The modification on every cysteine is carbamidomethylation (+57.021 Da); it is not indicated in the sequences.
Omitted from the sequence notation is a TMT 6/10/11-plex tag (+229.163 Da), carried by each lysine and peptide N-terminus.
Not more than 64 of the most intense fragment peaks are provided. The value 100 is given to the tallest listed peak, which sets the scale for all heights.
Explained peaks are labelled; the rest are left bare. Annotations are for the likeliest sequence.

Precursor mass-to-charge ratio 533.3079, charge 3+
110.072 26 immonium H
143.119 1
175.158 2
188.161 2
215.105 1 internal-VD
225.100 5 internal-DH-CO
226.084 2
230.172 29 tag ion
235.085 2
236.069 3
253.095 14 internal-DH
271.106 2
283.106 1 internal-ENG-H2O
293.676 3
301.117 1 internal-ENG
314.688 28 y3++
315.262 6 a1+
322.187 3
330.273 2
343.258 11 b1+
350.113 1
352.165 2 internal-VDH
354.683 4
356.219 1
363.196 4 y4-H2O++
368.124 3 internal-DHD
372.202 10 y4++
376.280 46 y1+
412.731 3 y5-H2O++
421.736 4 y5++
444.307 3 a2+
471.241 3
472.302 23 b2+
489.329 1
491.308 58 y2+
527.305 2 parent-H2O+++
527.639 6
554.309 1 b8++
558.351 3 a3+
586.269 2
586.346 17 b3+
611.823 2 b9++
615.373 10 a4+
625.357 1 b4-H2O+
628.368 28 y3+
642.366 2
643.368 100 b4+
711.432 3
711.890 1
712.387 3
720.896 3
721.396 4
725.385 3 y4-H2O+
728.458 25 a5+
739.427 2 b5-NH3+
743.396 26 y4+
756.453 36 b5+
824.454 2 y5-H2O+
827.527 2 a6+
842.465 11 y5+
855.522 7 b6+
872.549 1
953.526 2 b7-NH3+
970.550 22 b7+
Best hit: LENGIVDHDK
Chance of being right: 99%
Next best: nothing close
Mods: only the fixed ones
Elemental formula: C64[13C]8H118N16[15N]2O22
Theoretical neutral mass: 1596.8877 Da
Bond coverage: 9 of 9
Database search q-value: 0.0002
Observed mass: 1596.902 Da

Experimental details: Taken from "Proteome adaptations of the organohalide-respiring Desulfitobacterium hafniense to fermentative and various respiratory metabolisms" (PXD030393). The sample under study is from Desulfitobacterium hafniense DCB-2. Experimental condition: strain: DCB-2; material: cells; extract: OFF-Gel peptide fraction; fraction: 02. Cleavage enzyme: trypsin. The spectra come from Orbitrap Fusion Lumos, and fragmentation was by HCD.